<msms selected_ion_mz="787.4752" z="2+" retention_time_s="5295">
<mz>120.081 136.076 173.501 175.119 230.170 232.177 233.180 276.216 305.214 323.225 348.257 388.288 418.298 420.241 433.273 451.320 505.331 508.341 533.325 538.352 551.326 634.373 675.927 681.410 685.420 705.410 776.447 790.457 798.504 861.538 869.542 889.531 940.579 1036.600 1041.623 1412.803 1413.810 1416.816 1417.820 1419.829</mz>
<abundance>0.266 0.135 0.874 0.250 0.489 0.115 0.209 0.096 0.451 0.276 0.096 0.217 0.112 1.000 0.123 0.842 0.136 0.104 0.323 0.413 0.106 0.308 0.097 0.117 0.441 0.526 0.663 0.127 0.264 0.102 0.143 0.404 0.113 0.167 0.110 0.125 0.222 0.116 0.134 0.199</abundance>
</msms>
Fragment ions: [(451.32, "y1"), (538.35, "y2"), (685.42, "y3"), (798.50, "y4"), (869.54, "y5"), (940.58, "y6"), (1041.62, "y7"), (420.24, "b1"), (533.33, "b2"), (634.37, "b3"), (705.41, "b4"), (776.45, "b5"), (889.53, "b6"), (1036.60, "b7"), (505.33, "a2"), (861.54, "a6"), (120.08, "Imm-F"), (305.21, "tag ion")]
Peptide call: [+304.2071]-DITAALFSK[+304.2071]
Confidence: 0.99
Molecular formula: C60[13C]14H122N12[15N]4O20
Precursor error: -0.9 ppm
Share of listed intensity explained: 61%
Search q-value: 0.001
Organism: Rattus norvegicus
Measured neutral mass: 1572.936 Da

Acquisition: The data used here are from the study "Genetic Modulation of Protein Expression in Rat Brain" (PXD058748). The sample was sourced from Rattus norvegicus. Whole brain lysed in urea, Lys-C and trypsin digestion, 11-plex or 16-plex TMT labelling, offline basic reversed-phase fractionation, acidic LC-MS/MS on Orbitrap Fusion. Sample details: material: whole brain. Enzymatic digestion was performed using trypsin. Fragment spectra were generated by HCD and measured on Orbitrap Fusion.